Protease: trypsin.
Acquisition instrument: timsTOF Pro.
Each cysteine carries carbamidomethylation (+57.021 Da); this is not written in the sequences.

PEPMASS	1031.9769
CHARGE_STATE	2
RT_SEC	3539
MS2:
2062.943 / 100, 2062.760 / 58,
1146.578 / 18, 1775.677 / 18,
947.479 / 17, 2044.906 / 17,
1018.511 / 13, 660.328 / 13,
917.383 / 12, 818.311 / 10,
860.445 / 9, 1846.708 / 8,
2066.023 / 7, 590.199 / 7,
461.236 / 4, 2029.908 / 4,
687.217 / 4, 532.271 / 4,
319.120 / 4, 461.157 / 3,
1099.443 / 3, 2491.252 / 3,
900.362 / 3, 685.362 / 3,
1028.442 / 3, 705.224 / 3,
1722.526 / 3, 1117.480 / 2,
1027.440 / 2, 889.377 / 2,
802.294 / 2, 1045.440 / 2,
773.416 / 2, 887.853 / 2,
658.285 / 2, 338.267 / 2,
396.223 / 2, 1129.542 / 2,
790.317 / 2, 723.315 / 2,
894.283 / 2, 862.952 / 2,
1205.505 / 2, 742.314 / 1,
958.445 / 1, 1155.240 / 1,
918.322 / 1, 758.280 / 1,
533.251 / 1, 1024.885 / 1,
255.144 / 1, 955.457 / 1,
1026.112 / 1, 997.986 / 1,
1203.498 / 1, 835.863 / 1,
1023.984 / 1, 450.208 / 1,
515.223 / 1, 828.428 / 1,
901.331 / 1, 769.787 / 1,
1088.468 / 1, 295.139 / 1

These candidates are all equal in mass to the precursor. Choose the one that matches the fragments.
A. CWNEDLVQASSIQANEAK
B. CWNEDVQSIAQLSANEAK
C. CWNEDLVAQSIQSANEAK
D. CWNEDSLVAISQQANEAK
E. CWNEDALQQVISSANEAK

It is A, CWNEDLVQASSIQANEAK.

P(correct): 99%
Assigned peaks: 319.12 [a2] | 461.16 [b3] | 461.24 [y4] | 532.27 [y5] | 590.20 [b4] | 660.33 [y6] | 687.22 [b5-H2O] | 705.22 [b5] | 773.42 [y7] | 790.32 [a6] | 818.31 [b6] | 860.45 [y8] | 900.36 [b7-NH3] | 917.38 [b7] | 947.48 [y9] | 1018.51 [y10] | 1027.44 [b8-H2O] | 1028.44 [b8-H2O isotope] | 1045.44 [b8] | 1099.44 [b9-NH3] | 1129.54 [y11-NH3] | 1146.58 [y11] | 1203.50 [b10] | 2062.94 [p]